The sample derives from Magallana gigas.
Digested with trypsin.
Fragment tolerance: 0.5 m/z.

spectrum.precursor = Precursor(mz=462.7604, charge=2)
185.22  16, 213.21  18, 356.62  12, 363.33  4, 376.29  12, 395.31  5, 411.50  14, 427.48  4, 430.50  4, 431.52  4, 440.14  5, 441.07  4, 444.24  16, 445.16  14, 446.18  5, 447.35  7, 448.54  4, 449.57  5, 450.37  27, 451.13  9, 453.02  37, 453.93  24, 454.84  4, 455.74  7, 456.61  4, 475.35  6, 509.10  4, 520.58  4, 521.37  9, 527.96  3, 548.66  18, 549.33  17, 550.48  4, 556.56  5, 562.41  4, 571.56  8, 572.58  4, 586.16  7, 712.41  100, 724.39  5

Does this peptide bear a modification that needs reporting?
The answer is no.

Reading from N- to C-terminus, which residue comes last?
Arginine (R)

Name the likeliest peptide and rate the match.
VIYVSSTR
Chance of being right: 99%

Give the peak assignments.
| m/z | ion |
|---|---|
| 185.22 | a2 |
| 213.21 | b2 |
| 363.33 | y3 |
| 376.29 | b3 |
| 447.35 | a4 |
| 450.37 | y4 |
| 475.35 | b4 |
| 549.33 | y5 |
| 550.48 | y5 13C |
| 562.41 | b5 |
| 712.41 | y6 |

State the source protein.
Mitochondrial transcription rescue factor 1 C-terminal domain-containing protein (A0A8W8J9E5), residues 115 to 122 (other genes whose proteins hold it: 2).

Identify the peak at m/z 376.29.
m/z 376.29 is assigned as b3, that is, the first 3 residues (VIY), charge 1+.